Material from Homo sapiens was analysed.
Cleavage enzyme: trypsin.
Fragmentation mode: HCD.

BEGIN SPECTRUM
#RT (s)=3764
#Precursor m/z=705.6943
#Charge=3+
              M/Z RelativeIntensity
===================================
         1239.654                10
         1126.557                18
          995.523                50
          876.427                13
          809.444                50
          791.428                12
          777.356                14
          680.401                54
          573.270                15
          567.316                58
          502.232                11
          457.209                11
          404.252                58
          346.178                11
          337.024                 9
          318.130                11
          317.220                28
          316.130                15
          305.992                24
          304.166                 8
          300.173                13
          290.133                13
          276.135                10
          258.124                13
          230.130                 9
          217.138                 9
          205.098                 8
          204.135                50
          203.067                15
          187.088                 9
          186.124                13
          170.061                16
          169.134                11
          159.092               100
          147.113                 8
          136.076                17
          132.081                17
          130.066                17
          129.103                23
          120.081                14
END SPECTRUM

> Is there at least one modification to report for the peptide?
No reportable modification.

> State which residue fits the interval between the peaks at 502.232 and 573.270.
Gap: 71.038 | Match: alanine (A) | Residue mass: 71.037

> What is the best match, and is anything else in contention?
SDIWAFGVLMWEIYSLGK
Confidence: 0.99

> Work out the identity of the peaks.
120.081 is immonium F | 129.103 is y1-H2O | 136.076 is immonium Y | 147.113 is y1 | 159.092 is immonium W | 186.124 is y2-H2O | 203.067 is b2 | 204.135 is y2 | 205.098 is int(FG) | 230.130 is int(WA-CO) | 258.124 is int(WA) | 276.135 is int(AFG) | 290.133 is int(MW-CO) | 300.173 is int(IW) | 304.166 is int(FGV) | 316.130 is int(WE) | 317.220 is y3 | 318.130 is int(MW) | 404.252 is y4 | 502.232 is b4 | 567.316 is y5 | 573.270 is b5 | 680.401 is y6 | 777.356 is b7 | 791.428 is y7-H2O | 809.444 is y7 | 876.427 is b8 | 995.523 is y8 | 1126.557 is y9 | 1239.654 is y10

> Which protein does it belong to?
Tyrosine-protein kinase BTK (BTK, Q06187), residues 578 to 595.

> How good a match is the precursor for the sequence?
The theoretical m/z is 705.6922, which gives an error of +3.0 ppm.